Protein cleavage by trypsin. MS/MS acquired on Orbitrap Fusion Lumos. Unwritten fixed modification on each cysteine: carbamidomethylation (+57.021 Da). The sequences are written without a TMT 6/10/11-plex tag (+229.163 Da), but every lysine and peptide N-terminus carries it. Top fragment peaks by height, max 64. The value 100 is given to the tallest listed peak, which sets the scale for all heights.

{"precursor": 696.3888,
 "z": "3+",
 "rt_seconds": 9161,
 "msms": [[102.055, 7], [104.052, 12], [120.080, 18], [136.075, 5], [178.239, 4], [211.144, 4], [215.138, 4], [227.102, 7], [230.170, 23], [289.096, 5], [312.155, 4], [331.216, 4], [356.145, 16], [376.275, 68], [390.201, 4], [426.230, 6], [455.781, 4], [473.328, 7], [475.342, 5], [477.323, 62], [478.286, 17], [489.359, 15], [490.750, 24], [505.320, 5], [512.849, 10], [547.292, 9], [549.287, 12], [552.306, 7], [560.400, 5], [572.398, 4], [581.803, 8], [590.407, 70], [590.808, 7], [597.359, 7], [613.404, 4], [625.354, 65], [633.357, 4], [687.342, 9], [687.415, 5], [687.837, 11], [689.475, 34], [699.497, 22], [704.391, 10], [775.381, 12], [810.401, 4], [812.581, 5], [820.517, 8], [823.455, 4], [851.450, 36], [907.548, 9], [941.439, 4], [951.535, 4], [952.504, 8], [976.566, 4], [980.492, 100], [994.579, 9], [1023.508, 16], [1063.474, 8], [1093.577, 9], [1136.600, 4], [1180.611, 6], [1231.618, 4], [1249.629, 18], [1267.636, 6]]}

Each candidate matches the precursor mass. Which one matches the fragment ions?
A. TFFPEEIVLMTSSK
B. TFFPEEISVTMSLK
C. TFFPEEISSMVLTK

C; TFFPEEISSMVLTK. Count of matched b and y ions: 8 for A, 11 for B and 15 for C.

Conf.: 99%
Fragment annotation: 376.28 [y1]; 477.32 [y2]; 590.41 [y3]; 689.48 [y4]; 820.52 [y5]; 907.55 [y6]; 994.58 [y7]; 331.22 [b1]; 478.29 [b2]; 625.35 [b3]; 851.45 [b5]; 980.49 [b6]; 1093.58 [b7]; 1180.61 [b8]; 1267.64 [b9]; 572.40 [y3-H2O]; 976.57 [y7-H2O]; 704.39 [b4-H2O]; 1249.63 [b9-H2O]; 597.36 [a3]; 823.46 [a5]; 215.14 [int LT]; 227.10 [int PE]; 356.15 [int PEE]; 102.06 [Imm-E]; 104.05 [Imm-M]; 120.08 [Imm-F]; 230.17 [whole tag]
Probable co-eluting peptide: FGDPECQVILPLLK/3 at m/z 696.40, with 489.36 [y2]; 549.29 [b3]; 699.50 [y4]; 775.38 [b5]; 812.58 [y5]; 1063.47 [b7]